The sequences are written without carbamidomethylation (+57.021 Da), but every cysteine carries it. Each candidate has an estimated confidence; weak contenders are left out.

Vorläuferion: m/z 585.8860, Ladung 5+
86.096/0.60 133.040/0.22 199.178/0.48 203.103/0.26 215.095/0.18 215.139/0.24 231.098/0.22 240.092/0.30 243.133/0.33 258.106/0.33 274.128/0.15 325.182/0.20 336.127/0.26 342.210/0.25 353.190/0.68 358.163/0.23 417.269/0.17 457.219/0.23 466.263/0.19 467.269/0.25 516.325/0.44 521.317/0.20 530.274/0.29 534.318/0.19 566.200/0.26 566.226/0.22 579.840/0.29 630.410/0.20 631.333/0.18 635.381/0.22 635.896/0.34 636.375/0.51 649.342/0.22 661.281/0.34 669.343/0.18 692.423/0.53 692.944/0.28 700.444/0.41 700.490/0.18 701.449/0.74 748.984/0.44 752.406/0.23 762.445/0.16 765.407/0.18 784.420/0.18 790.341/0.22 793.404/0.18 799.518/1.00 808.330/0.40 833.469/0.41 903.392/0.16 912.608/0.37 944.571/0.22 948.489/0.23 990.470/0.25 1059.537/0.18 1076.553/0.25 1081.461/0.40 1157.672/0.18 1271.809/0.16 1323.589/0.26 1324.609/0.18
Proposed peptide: TEYGDLELCIEVVDNVQDAIDHIHK
ID confidence: strong
Competing matches: none in contention
Modified residues: only the fixed ones | Precursor error: +2.5 ppm | Matched intensity: 30% | Bond coverage: 10 of 24 | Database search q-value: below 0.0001 | Protein: Delta-1-pyrroline-5-carboxylate synthase (ALDH18A1, P54886) | Neutral mass: 2924.394 Da | Residues whose order the peaks leave open: T1-E2, Y3-D5, L6-E7, L8-C9, I10-E11, V12-V16, A19-I20, H22-K25
Peak labels: {"534.318": "y4", "649.342": "y5", "833.469": "y7", "948.489": "y8", "1076.553": "y9", "1059.537": "y18(2+)", "231.098": "b2", "566.200": "b5", "808.330": "b7", "1081.461": "b9", "1323.589": "b11", "631.333": "y5-18", "530.274": "y9-17(2+)", "793.404": "y14-17(2+)", "661.281": "b6-18", "790.341": "b7-18", "903.392": "b8-18", "203.103": "a2", "358.163": "internal DLE", "86.096": "Imm-L/I"}

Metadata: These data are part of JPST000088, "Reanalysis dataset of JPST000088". Species: Homo sapiens. Digested with trypsin. Note that the instrument was TripleTOF 5600.